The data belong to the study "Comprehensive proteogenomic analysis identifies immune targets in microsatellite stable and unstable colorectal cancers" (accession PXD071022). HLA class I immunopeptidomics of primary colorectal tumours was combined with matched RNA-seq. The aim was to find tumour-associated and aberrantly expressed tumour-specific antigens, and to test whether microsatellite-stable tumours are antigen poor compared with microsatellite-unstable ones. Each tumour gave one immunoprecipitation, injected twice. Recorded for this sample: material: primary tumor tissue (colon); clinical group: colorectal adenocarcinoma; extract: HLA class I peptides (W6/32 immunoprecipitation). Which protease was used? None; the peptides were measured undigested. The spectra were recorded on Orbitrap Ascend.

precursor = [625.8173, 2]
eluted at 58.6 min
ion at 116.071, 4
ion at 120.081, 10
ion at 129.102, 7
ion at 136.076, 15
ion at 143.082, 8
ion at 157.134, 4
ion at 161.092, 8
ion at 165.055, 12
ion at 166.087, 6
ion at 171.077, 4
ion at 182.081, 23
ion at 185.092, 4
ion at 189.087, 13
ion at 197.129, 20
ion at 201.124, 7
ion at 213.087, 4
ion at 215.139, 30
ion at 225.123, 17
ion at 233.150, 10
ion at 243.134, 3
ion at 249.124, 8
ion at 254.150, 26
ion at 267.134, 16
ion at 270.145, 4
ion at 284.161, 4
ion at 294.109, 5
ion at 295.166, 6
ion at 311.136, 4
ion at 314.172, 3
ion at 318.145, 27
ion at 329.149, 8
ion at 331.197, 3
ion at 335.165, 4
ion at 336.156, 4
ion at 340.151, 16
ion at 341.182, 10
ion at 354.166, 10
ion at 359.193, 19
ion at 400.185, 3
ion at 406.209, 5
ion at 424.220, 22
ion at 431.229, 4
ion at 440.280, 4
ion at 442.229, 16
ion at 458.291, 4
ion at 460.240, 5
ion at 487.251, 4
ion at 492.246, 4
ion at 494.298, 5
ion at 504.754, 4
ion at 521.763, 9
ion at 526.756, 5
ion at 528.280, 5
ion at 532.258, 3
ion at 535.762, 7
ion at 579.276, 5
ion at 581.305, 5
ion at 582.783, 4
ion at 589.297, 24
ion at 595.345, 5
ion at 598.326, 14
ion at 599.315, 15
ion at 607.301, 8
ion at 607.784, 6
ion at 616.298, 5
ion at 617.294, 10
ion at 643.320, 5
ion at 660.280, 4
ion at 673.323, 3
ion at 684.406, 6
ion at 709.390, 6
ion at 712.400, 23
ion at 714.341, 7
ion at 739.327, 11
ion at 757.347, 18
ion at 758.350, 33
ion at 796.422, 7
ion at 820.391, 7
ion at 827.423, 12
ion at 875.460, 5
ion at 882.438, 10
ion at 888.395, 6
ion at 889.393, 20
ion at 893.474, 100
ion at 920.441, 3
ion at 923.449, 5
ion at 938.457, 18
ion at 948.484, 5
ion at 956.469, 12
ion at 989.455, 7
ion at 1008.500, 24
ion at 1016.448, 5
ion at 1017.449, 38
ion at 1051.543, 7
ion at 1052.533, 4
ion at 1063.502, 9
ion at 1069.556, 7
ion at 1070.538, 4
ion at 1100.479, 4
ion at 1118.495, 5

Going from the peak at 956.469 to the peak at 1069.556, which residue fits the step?
The step is 113.087; leucine or isoleucine (L/I) has residue mass 113.084 and matches it.

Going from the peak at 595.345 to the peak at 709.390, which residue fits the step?
Gap 114.045: asparagine (N), residue mass 114.043.

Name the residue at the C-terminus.
Tyrosine, Y.

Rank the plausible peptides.
* ELDPSNTKALY [99%]

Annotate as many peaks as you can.
mz,ion
136.076,imm(Y)
182.081,y1
215.139,a2
225.123,b2-H2O
243.134,b2
295.166,y2
340.151,b3-H2O
400.185,int(PSNT)
494.298,y4
504.754,y9 2+
528.280,int(PSNTK)
595.345,y5
599.315,int(PSNTKA)
709.390,y6
739.327,b7-H2O
796.422,y7
875.460,y8-H2O
893.474,y8
938.457,b9-H2O
956.469,b9
1008.500,y9
1051.543,b10-H2O
1052.533,b10-NH3
1069.556,b10
Further peaks fit a co-eluting peptide: STDKFKTDFY/2 at m/z 626.30, with b2 189.087, y2 329.149, b5 579.276, y5 673.323, y6 820.391, b8 923.449, y7 948.484